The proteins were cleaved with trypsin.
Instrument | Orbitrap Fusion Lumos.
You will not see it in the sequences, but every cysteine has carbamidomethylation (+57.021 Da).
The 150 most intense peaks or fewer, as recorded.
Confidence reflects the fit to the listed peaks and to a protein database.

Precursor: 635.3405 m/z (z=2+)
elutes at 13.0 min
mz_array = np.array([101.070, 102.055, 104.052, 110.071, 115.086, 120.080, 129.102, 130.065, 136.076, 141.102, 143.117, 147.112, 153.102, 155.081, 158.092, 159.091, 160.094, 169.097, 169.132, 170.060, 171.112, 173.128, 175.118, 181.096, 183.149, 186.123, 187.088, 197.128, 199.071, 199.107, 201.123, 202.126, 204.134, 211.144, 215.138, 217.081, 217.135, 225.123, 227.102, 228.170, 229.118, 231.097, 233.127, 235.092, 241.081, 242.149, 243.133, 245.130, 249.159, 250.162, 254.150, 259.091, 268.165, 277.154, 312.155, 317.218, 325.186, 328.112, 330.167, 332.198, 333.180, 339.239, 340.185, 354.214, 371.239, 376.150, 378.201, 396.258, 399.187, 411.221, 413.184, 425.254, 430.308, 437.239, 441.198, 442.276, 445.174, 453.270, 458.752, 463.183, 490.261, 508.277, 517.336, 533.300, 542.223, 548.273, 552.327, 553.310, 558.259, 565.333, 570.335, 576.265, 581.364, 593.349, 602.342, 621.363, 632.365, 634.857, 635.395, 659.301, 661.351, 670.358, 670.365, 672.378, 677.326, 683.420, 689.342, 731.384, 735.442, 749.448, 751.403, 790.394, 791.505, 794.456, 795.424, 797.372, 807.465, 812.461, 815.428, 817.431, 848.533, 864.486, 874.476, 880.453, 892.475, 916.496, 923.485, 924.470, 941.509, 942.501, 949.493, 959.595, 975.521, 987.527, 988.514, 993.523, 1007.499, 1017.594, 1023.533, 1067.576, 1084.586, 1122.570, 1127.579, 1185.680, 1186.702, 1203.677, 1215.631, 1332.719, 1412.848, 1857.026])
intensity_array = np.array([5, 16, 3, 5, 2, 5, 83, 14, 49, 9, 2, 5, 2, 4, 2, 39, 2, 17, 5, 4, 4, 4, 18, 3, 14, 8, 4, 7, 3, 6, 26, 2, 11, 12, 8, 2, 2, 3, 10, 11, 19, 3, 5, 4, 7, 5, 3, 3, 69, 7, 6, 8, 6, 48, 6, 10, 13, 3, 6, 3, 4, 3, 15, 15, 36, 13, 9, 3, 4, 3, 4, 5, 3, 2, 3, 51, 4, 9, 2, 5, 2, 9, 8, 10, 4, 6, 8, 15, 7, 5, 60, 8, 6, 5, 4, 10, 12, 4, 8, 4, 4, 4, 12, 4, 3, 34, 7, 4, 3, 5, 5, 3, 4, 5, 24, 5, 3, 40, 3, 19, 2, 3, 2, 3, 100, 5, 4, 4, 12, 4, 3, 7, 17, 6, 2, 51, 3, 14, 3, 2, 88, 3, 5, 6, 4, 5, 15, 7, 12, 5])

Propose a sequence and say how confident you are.
YLTPYDSLLGK (confident, 99%)

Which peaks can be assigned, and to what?
- y1-18, 129.102
- immonium Y, 136.076
- y1, 147.112
- y2-18, 186.123
- y2, 204.134
- a2, 249.159
- a2 iso1, 250.162
- b2, 277.154
- y3, 317.218
- internal-PYD, 376.150
- b3, 378.201
- internal-PYDS, 463.183
- y5, 517.336
- internal-PYDSL, 576.265
- y6, 632.365
- y7, 795.424
- y8, 892.475
- y9-18, 975.521
- y9, 993.523
Probable second peptide in the scan: VKPAPLEIKPLPEWEELQAPVR, 4+, precursor 635.61. Ions: y1 175.118, b2 228.170, y3 371.239, b4 396.258, y4 442.276, y5 570.335, y6 683.420, b7 735.442, y7 812.461, y8 941.509, y9 1127.579, b13 1412.848